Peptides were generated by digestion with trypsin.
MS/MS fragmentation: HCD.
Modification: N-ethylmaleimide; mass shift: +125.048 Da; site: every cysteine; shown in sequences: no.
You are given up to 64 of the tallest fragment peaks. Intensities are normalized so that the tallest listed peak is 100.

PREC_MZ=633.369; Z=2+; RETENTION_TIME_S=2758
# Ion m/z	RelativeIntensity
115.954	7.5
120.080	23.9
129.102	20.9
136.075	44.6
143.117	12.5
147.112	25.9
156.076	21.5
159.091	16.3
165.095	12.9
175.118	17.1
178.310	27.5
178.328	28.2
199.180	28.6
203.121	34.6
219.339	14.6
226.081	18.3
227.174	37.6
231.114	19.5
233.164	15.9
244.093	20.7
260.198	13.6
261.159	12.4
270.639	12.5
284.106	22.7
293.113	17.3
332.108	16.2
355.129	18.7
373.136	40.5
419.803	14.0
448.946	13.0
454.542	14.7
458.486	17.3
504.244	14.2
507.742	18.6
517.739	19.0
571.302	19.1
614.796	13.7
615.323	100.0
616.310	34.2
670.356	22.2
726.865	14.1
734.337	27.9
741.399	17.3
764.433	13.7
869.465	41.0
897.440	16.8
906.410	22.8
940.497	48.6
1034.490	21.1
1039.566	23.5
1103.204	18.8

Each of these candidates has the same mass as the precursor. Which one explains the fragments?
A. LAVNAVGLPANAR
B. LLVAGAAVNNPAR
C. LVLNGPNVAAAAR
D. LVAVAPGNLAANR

LLVAGAAVNNPAR, labeled B. In terms of matched b and y ions, the counts are 1 for A, 8 for B, 2 for C and 1 for D.

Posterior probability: 0.99
Peak assignments: 175.118 = y1, 199.180 = a2, 227.174 = b2, 571.302 = y5, 670.356 = y6, 741.399 = y7, 869.465 = y9, 940.497 = y10, 1039.566 = y11